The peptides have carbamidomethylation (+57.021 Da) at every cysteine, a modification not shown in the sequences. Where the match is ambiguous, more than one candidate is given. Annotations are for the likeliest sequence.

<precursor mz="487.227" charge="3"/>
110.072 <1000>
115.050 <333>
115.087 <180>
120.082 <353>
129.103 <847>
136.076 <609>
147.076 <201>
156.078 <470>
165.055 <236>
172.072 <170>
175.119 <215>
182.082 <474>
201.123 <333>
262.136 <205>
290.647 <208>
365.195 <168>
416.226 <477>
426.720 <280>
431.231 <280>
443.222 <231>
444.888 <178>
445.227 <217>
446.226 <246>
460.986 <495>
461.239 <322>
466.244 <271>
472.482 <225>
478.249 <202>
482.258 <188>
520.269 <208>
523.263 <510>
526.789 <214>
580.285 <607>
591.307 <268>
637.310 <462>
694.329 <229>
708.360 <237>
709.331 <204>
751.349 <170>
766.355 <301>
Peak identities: 580.285 = y6, 523.263 = y5, 637.310 = y7, 120.082 = immonium F, 766.355 = b8, 466.244 = y4, 694.329 = y8, 290.647 = y6^2+, 262.136 = y5^2+, 709.331 = b7, 478.249 = b4, 751.349 = y9, 172.072 = internal GGG
Match: SRFSSSGGGGGGGRFS (0.90)
Mods: none | Molecular formula: C59H90N22O22 | Bond coverage: 7 of 15 | Taxon: Homo sapiens | Observed mass: 1458.659 Da | Specificity: one end was not made by the enzyme

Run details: Origin (species): Homo sapiens. Digest: chymotrypsin. Measured on Orbitrap Fusion Lumos.